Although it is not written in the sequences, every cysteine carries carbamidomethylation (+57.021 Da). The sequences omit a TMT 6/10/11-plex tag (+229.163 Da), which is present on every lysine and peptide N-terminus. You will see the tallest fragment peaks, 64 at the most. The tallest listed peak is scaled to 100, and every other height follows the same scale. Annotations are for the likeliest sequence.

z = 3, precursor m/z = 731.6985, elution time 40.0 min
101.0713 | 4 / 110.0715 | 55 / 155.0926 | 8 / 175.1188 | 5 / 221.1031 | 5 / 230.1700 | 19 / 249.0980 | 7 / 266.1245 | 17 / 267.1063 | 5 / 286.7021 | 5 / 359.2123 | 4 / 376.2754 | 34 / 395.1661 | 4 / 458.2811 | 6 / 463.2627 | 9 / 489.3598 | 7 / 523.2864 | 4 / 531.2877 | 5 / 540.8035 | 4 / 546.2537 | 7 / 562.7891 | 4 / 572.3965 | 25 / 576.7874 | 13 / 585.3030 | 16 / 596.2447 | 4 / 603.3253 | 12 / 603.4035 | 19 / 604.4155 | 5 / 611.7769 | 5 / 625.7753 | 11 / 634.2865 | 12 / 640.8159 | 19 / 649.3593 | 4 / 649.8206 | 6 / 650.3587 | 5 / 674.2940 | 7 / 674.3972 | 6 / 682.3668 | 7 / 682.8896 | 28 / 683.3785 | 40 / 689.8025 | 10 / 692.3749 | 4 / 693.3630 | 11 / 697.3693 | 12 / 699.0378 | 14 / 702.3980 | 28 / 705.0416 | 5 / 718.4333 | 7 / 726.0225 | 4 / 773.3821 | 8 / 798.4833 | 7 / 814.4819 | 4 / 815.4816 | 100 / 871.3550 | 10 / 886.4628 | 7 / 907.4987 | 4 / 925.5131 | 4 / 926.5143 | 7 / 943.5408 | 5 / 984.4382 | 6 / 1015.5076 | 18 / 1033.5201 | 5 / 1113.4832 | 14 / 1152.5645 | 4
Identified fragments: 376.28 (y1 +K); 489.36 (y2 +I); 603.40 (y3 +N); 718.43 (y4 +D); 815.48 (y5 +P); 943.54 (y6 +Q); 540.80 (y7^2 +H); 871.36 (b5); 984.44 (b6 +L); 1113.48 (b7 +E); 625.78 (b8^2 +H); 689.80 (b9^2 +Q); 926.51 (y6-17); 702.40 (y10-18^2); 546.25 (b3-98); 773.38 (b5-98); 886.46 (b6-98); 1015.51 (b7-98); 1152.56 (b8-98); 576.79 (b8-98^2); 640.82 (b9-98^2); 699.04 (precursor-98^3); 726.02 (precursor-17^3); 249.10 (int(EH-18)); 266.12 (int(HQ)); 267.11 (int(EH)); 395.17 (int(EHQ)); 101.07 (Q immonium); 110.07 (H immonium); 230.17 (whole tag)
Rank 1: S[Phospho]CSQVLEHQPDNIK (60%); alternatively SCS[Phospho]QVLEHQPDNIK (40%)
The doubt is over which residue is modified.
From protein: Peptidyl-prolyl cis-trans isomerase FKBP8 (Fkbp8, O35465); Species: Mus musculus; Measured neutral mass: 2192.074 Da

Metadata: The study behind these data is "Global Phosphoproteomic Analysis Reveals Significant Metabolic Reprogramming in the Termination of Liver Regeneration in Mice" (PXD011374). Species: Mus musculus. Experimental condition: material: liver; extract: phosphopeptides (IMAC enrichment). The protease here was trypsin. Instrument: Q Exactive Plus, HCD.